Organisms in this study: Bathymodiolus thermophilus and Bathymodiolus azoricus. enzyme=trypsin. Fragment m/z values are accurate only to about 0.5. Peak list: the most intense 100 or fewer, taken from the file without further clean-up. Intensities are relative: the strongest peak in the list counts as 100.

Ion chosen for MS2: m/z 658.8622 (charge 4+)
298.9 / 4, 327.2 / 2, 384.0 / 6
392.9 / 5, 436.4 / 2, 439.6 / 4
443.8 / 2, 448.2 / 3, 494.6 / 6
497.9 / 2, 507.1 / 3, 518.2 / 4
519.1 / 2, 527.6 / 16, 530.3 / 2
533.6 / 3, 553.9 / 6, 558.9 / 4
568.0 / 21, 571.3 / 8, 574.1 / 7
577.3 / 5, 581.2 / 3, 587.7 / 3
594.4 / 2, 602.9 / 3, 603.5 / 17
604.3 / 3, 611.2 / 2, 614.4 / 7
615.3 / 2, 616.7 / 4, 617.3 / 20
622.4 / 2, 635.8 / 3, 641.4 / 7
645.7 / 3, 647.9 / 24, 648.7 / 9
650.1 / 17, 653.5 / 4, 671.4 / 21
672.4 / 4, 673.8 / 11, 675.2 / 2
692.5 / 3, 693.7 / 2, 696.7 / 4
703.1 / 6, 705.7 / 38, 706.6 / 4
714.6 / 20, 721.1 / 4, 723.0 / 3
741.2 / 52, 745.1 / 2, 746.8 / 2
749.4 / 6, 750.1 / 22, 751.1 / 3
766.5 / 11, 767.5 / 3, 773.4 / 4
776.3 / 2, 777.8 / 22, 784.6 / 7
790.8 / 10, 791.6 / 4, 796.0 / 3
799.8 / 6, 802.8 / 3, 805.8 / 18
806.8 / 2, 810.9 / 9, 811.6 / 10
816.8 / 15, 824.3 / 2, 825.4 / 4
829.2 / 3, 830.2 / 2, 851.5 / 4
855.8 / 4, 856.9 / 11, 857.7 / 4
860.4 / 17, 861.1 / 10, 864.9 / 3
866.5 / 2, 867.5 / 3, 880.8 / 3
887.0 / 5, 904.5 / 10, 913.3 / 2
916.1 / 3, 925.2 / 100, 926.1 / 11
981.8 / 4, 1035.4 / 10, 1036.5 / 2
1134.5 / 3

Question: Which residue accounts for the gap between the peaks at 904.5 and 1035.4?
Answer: With a residue mass of 131.0, methionine (M) matches the gap of 130.9.

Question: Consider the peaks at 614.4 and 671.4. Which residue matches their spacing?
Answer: That is a gap of 57.0, so it matches glycine (G) (residue mass 57.0).

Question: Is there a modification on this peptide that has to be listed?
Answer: Negative.

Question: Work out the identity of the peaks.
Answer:
- y6, 614.4
- y7, 671.4
- y8, 784.6
- y14²⁺, 714.6
- y15²⁺, 750.1
- y22³⁺, 777.8
- b5, 577.3
- b6, 692.5
- b8, 904.5
- b9, 1035.4
- b10²⁺, 568.0
- b11²⁺, 603.5
- b15²⁺, 810.9
- b16²⁺, 860.4
- b17²⁺, 925.2
- b17³⁺, 617.3
- b19³⁺, 673.8
- y8-H2O, 766.5
- y19³⁺ or y13-H2O²⁺, 647.9
- y6 isotope, 615.3
- y7 isotope, 672.4
- b9 isotope, 1036.5

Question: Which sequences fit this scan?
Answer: {"SITFKDVLMVADGDKVEIGSPLVAK": 0.99}